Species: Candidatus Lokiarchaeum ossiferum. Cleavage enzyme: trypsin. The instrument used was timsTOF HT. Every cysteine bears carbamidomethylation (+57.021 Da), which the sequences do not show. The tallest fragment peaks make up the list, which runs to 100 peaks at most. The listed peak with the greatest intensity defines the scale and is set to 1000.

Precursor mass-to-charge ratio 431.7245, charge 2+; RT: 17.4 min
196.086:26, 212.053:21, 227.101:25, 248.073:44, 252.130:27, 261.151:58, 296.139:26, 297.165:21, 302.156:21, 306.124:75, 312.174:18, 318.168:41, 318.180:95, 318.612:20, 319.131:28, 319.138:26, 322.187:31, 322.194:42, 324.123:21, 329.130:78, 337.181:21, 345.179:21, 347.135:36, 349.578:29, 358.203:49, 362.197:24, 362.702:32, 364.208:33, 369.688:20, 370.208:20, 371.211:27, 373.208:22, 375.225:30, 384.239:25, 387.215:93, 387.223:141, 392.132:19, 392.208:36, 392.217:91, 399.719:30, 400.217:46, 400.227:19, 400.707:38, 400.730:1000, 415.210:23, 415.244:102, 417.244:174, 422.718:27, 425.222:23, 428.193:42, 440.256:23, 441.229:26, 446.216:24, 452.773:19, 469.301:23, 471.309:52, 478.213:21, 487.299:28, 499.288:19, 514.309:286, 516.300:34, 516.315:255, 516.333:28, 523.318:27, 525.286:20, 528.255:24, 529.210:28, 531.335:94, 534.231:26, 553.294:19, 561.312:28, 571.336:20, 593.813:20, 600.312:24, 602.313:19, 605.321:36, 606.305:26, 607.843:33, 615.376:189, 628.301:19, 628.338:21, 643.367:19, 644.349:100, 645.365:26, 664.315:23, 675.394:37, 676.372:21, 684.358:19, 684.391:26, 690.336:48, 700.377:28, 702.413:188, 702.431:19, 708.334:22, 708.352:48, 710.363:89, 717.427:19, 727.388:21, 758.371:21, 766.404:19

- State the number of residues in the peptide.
  The peptide has 8 residues.

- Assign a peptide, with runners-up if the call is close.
  CSVVVGNK, 0.99

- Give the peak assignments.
  y5 516.32, y6 615.38, y7 702.41, y4 417.24, y3 318.18, b3-H2O 329.13, y2 261.15, y4-NH3 400.22, b2 248.07, b4-H2O 428.19, b3 347.14, precursor-H2O++ 422.72, a3 319.14, y7-H2O 684.39, int VVGN 370.21, y5-NH3 499.29

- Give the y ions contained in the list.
  y2, y3, y4, y5, y6 and y7.

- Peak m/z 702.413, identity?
  mz=702.413; ion=y7; description=the last 7 residues (SVVVGNK), charge 1+

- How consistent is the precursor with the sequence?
  By calculation the m/z is 431.7262, which means an error of -3.9 ppm.

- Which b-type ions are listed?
  b2 and b3.